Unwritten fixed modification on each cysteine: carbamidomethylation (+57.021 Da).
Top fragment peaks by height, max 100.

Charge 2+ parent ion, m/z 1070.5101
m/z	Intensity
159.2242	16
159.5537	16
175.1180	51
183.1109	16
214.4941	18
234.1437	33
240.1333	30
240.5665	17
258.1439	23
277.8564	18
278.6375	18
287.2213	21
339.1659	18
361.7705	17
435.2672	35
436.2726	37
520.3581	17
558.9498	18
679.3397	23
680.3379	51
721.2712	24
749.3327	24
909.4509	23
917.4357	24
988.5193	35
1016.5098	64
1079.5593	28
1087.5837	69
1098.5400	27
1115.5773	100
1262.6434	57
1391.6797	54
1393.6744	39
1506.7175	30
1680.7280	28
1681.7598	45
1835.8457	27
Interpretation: unidentified
Precursor neutral mass: 2139.006 Da

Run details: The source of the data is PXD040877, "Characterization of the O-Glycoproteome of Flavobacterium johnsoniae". Species of origin: Flavobacterium johnsoniae UW101. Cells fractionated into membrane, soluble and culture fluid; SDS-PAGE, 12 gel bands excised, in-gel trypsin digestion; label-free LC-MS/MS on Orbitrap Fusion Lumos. Digested with trypsin. For these measurements the instrument was Orbitrap Fusion Lumos.